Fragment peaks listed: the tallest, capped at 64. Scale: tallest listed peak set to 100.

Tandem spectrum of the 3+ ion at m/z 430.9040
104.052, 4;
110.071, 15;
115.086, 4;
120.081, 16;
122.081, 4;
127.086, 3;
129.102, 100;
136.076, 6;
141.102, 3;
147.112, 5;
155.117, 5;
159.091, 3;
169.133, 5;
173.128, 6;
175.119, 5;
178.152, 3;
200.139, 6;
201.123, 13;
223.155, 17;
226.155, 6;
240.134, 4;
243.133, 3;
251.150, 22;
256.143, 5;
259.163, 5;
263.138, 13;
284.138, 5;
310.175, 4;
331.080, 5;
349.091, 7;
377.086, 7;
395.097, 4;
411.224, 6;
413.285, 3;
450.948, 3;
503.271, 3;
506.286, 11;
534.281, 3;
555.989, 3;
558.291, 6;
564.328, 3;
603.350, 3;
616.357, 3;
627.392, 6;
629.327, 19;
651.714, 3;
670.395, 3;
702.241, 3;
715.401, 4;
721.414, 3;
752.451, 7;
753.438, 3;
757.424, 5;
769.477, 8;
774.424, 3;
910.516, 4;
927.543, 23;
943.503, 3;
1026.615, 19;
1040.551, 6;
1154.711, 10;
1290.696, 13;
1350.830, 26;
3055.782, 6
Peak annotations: 147.112 y1 | 310.175 y2 | 411.224 y3 | 558.291 y4 | 629.327 y5 | 757.424 y6 | 943.503 y7 | 1040.551 y8 | 251.150 b2 | 534.281 b4 | 129.102 y1-H2O | 715.401 b6-H2O | 223.155 a2 | 506.286 a4 | 1290.696 prec | 110.071 H immonium | 120.081 F immonium | 136.076 Y immonium | 159.091 W immonium
Candidate: HLPWKAFTYK
How sure: 99%
Modified residues: none
Molecular formula: C65H91N15O13
Backbone bonds with an ion: 8 of 9
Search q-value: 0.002
Protein match: Lipid scramblase CLPTM1L (CLPTM1L, Q96KA5)
Location: 463-472
Measured neutral mass: 1289.690 Da
Order taken from the database: H1-L2

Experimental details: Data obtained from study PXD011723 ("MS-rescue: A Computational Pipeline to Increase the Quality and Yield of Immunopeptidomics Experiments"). Sample: Homo sapiens. Prep note: protease digestion skipped. Instrument for these spectra: Orbitrap Fusion Lumos.